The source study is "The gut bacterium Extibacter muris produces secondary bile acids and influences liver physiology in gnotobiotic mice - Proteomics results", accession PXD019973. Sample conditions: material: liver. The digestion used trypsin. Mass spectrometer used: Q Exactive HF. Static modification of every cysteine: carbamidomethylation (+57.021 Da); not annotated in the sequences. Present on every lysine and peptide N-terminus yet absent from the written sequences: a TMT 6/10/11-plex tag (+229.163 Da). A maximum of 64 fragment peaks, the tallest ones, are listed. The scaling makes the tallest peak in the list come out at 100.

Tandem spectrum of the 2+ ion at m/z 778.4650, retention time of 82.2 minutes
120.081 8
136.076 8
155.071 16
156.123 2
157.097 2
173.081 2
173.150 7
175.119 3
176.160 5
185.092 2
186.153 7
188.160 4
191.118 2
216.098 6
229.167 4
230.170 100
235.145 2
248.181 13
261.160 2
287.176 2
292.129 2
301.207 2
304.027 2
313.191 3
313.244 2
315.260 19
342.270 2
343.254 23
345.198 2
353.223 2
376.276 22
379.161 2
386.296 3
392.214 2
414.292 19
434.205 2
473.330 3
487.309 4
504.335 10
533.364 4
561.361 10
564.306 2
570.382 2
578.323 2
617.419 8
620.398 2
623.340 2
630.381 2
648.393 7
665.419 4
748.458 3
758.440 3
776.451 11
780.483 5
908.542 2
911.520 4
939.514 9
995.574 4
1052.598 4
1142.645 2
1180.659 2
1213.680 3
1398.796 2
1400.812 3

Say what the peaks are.
376.276 (y1 +K) | 504.335 (y2 +Q) | 617.419 (y3 +L) | 780.483 (y4 +Y) | 908.542 (y5 +Q) | 995.574 (y6 +S) | 1142.645 (y7 +F) | 1213.680 (y8 +A) | 343.254 (b1 +I) | 414.292 (b2 +A) | 561.361 (b3 +F) | 648.393 (b4 +S) | 776.451 (b5 +Q) | 939.514 (b6 +Y) | 1052.598 (b7 +L) | 1180.659 (b8 +Q) | 487.309 (y2-NH3) | 630.381 (b4-H2O) | 758.440 (b5-H2O) | 315.260 (a1) | 386.296 (a2) | 533.364 (a3) | 620.398 (a4) | 748.458 (a5) | 911.520 (a6) | 216.098 (int SQ) | 292.129 (int QY) | 379.161 (int SQY) | 434.205 (int AFSQ) | 120.081 (F immonium) | 136.076 (Y immonium) | 230.170 (whole tag)

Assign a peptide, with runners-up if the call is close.
IAFSQYLQK
Estimated confidence: 0.99

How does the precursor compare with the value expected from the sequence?
Theoretical m/z = 778.4661, thus error = -1.4 ppm.

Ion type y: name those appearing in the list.
y1, y2, y3, y4, y5, y6, y7 and y8.

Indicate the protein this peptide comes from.
Albumin (Alb, P07724), residues 49 to 57.